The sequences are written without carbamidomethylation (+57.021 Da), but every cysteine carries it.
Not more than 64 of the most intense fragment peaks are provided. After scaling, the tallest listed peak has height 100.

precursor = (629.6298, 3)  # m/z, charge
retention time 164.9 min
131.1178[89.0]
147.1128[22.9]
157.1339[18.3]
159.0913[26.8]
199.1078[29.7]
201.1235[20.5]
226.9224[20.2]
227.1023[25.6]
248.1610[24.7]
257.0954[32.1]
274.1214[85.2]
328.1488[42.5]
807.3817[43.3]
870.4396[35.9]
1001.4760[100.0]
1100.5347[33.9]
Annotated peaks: y1 +K (147.1128) | y2 +T (248.1610) | y8 (870.4396) | y9 +M (1001.4760) | y10 +V (1100.5347) | y14 2+ (807.3817) | b2 +LC (274.1214) | int PE-CO (199.1078) | int PE (227.1023) | int PET (328.1488) | immonium W (159.0913)
Proposed peptides: {"LCPETWVMDAGHLETK": "90%"}
Modified residues: only the fixed ones; Chemical formula: C82H127N21O26S2; Calculated mass: 1885.8703 Da; Error: -1.4 ppm; Matched intensity: 72%; Observed mass: 1885.868 Da

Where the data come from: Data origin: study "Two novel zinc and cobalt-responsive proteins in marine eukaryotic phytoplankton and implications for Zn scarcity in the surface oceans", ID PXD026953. The study asks how marine diatoms respond at the proteome level to scarce zinc and cobalt, and identifies two Zn/Co responsive proteins (ZCRP-A and ZCRP-B). In this dataset, Thalassiosira pseudonana cultures grown with added zinc (no cobalt) or with a range of added cobalt (no zinc) were analysed by label-free global proteomics. Cleavage enzyme: trypsin. The measurements were made on Q Exactive.